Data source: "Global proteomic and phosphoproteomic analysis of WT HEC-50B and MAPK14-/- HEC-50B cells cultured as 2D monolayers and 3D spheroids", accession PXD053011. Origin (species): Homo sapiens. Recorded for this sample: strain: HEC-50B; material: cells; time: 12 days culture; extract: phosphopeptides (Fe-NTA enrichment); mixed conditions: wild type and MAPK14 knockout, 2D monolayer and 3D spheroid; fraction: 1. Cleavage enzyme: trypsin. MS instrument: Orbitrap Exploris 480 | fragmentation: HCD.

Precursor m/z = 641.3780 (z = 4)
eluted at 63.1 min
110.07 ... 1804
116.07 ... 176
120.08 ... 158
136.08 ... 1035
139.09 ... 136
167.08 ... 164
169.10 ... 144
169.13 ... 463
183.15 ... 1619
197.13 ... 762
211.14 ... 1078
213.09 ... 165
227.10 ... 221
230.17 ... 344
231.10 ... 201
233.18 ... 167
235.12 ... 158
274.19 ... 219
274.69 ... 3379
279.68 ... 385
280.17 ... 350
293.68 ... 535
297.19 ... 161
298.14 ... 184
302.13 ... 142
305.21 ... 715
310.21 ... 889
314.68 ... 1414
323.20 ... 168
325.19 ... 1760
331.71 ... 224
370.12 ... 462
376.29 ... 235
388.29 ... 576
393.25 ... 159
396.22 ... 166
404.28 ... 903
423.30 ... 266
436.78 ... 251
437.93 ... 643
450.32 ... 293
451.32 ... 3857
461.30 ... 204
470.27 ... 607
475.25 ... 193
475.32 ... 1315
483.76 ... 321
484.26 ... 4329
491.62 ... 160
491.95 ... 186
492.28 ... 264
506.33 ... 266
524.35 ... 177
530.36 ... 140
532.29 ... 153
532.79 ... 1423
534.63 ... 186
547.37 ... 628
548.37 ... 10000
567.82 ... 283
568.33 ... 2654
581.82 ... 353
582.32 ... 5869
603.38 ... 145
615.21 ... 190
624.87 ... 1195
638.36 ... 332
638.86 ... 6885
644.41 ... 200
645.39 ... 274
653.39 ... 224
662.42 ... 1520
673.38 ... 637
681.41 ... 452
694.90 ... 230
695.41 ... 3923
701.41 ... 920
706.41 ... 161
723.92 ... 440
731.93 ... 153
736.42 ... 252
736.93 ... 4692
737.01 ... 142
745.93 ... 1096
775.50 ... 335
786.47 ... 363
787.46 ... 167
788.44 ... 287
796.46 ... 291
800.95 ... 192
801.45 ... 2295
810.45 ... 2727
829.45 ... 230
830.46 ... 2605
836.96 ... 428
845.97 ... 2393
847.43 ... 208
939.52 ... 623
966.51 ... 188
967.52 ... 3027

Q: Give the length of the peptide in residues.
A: 18 residues in total.

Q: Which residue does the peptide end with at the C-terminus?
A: Lysine (K)

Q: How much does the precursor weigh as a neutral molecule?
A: The neutral mass is 2561.483 Da, from (m/z − 1.00728) × 4.

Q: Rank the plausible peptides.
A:
1) [TMTpro]-VAPEEHPVLLTEAPLNPK[TMTpro] - very strong, 99%

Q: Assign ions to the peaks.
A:
110.07	imm H
169.10	int(AP)
169.13	int(PV-CO)
183.15	int(PL-CO)
197.13	int(PV)
211.14	int(PL)
213.09	int(TE-H2O)
227.10	int(PE)
231.10	int(TE)
235.12	int(HP)
274.69	y2++
298.14	int(APE)
302.13	int(TEA)
305.21	intact tag
310.21	int(PVL)
323.20	y3-NH3++
325.19	int(PLN)
331.71	y3++
376.29	a1
396.22	int(APLN)
404.28	b1
423.30	int(PVLL)
436.78	y5++
451.32	y1
475.25	b6-H2O++
475.32	b2
484.26	b6++
524.35	int(PVLLT)
530.36	y2-H2O
532.79	b7++
548.37	y2
582.32	b8++
638.86	b9++
644.41	y3-H2O
645.39	y3-NH3
653.39	int(PVLLTE)
662.42	y3
695.41	b10++
701.41	b4
736.93	b11-H2O++
745.93	b11++
775.50	y4
801.45	b12-H2O++
810.45	b12++
830.46	b5
836.96	b13-H2O++
845.97	b13++
939.52	a6
967.52	b6

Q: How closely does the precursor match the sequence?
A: The theoretical value, m/z 641.3751, yields a relative error of +4.5 ppm.

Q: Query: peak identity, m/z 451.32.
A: The peak at m/z 451.32 is assigned to y1, which represents the last residue (K), charge 1+.